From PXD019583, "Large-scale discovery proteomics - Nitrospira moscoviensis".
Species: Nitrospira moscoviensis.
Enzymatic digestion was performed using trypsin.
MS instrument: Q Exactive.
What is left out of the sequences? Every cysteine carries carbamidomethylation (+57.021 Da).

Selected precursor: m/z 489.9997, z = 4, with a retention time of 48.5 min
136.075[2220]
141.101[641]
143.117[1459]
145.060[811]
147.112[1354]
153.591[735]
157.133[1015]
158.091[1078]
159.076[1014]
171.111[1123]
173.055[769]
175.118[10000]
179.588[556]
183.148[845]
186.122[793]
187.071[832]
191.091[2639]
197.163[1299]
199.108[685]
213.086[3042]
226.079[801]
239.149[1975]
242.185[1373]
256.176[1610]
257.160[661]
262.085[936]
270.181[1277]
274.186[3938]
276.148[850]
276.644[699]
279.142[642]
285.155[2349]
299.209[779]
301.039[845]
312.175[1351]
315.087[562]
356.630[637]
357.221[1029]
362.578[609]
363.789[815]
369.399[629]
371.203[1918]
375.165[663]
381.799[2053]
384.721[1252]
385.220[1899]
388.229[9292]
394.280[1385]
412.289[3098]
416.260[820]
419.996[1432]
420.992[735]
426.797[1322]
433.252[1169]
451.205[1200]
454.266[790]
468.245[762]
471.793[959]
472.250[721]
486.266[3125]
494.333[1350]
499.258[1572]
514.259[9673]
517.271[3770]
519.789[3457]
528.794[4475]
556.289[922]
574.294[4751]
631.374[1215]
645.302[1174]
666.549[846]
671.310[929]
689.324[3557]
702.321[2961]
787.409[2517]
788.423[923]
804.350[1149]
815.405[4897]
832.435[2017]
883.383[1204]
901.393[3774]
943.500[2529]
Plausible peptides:
1. VREEMGIKLPDN[Deamidated]GENVR, probability 99%
Theoretical neutral mass: 1955.9735 Da | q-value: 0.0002 | Protein: 2-oxoglutarate:ferredoxin oxidoreductase delta subunit (forD, A0A0K2G932) | Protein's organism: Nitrospira moscoviensis | Residues whose order the peaks leave open: V1-R2
Peak assignments: 143.117 internal GI-CO, 145.060 internal N[Deamidated]G-CO, 158.091 y1-NH3+, 159.076 internal GE-CO, 171.111 internal GI, 173.055 internal N[Deamidated]G, 175.118 y1+, 187.071 internal GE, 213.086 internal PD, 239.149 b2-NH3+, 242.185 internal IK, 256.176 b2+, 257.160 y2-NH3+, 274.186 y2+, 299.209 internal GIK, 357.221 a3+, 371.203 y3-NH3+, 385.220 b3+, 388.229 y3+, 412.289 internal GIKL, 451.205 y8++, 454.266 internal KLPD, 472.250 b8++, 486.266 a4+, 499.258 y4-H2O+, 514.259 b4+, 517.271 y4+, 519.789 b9-H2O++, 528.794 b9++, 556.289 y5-H2O+, 574.294 y5+, 645.302 b5+, 671.310 y6-H2O+, 689.324 y6+, 702.321 b6+, 787.409 a7+, 804.350 y7+, 815.405 b7+, 883.383 y8-H2O+, 901.393 y8+, 943.500 b8+